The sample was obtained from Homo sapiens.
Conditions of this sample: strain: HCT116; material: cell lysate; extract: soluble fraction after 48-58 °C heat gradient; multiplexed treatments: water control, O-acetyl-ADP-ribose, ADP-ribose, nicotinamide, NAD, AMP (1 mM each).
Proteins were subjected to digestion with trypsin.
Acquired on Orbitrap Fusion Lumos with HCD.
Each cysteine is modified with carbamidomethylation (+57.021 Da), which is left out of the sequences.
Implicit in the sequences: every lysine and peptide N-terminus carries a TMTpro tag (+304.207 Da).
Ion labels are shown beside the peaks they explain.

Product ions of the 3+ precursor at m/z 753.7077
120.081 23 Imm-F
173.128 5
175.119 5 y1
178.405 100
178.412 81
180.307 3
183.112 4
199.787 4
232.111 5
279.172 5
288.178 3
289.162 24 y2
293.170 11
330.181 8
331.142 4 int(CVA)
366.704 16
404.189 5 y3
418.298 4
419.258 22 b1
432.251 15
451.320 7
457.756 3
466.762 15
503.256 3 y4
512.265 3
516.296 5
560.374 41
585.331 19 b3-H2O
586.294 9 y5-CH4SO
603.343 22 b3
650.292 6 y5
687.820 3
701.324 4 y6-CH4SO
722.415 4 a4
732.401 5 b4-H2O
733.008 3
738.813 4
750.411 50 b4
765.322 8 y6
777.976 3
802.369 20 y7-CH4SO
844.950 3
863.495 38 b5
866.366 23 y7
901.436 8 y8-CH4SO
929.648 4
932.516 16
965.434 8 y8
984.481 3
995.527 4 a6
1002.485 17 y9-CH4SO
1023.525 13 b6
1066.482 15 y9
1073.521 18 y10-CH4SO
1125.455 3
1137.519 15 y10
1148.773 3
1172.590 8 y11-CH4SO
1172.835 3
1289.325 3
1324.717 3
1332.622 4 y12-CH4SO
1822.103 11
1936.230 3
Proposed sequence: NPSFICVATVTDM(+15.99)VDNR (0.99)
Backbone bonds with an ion: 15 of 16
Protein match: Lethal(3)malignant brain tumor-like protein 3 (L3MBTL3, Q96JM7)
Residues: 384-400
Organism: Homo sapiens
Residues the ladder does not order: P2-S3